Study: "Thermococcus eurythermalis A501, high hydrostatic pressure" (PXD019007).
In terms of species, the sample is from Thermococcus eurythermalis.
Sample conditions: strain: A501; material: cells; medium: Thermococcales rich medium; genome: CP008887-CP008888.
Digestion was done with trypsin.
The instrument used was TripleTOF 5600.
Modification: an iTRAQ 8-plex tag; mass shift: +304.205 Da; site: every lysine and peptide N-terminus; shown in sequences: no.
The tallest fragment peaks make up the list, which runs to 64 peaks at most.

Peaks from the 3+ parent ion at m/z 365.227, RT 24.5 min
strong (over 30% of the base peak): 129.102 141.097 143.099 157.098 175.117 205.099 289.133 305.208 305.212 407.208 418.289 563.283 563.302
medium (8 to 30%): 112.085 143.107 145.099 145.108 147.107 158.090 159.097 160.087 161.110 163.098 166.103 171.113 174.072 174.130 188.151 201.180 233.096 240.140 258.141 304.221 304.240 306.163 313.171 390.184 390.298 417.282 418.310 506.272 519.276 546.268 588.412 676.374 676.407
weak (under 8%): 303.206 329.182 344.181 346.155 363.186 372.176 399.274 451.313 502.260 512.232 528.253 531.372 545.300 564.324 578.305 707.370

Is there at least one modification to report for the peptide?
No, nothing to report.

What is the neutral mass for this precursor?
Multiplying (m/z − 1.00728) by 3 gives a neutral mass of 1092.659 Da.

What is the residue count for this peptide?
The peptide is 7 residues long.

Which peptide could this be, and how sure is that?
IIGVTMR
Confidence: very high, 99%

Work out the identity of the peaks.
112.085: Imm-R-NH3 | 158.090: y1-NH3 | 175.117: y1 | 258.141: int(GVT) | 289.133: y2-NH3 | 305.212: cleaved tag | 306.163: y2 | 390.184: y3-NH3 | 390.298: a1 | 407.208: y3 | 418.289: b1 | 506.272: y4 | 531.372: b2 | 546.268: y5-NH3 | 563.302: y5 | 588.412: b3 | 676.374: y6

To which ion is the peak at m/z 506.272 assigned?
What appears at m/z 506.272 is y4, namely the last 4 residues (VTMR), charge 1+.

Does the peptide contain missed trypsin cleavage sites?
Zero missed sites.